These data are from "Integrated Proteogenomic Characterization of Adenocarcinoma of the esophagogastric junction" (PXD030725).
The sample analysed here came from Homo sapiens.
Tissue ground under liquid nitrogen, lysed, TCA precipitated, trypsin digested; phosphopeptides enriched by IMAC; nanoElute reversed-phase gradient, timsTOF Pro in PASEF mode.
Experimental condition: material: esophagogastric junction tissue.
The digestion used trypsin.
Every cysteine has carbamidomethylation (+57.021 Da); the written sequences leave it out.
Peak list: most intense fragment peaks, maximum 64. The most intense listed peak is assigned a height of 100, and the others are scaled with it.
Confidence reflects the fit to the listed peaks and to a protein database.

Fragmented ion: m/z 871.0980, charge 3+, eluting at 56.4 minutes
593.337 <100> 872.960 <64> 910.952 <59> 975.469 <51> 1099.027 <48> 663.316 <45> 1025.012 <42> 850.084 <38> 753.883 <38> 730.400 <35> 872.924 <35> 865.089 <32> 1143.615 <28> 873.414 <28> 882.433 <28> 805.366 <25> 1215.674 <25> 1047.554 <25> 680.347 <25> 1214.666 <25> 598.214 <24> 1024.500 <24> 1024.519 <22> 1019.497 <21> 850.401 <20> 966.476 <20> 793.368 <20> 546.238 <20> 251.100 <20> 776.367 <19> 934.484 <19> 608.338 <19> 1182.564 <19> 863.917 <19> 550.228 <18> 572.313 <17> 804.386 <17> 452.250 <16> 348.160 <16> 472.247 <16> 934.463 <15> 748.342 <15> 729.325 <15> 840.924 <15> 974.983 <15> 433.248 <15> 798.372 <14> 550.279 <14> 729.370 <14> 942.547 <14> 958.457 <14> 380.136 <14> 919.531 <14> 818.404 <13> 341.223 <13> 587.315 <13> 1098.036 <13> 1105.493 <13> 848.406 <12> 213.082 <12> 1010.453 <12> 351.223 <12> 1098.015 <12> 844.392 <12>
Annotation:
593.337: y5
730.400: y6 +H
942.547: y8 +VI
1143.615: y11 +GGS
572.313: y11^2
1214.666: y12 +A
753.883: y14^2 +YE
818.404: y15^2 +E
882.433: y16^2 +Q
910.952: y17^2 +G
974.983: y18^2 +Q
1024.519: y19^2 +V
1098.036: y20^2 +M[Oxidation]
663.316: b6
848.406: b8 +QG
1105.493: b10 +QE
873.414: y16-18^2
966.476: y18-17^2
546.238: b5-18
958.457: b9-18
865.089: p-18^3
1025.012: y19^2 isotope
1215.674: y12 isotope
Proposed peptide: LATMM[Oxidation]VQGQEYEAGGSVIHPLNLH
Certainty: medium
Not ruled out: LATM[Oxidation]MVQGQEYEAGGSVIHPLNLH (very low)
Source protein: Prenylcysteine oxidase 1 (PCYOX1, Q9UHG3)
Precursor neutral mass: 2610.272 Da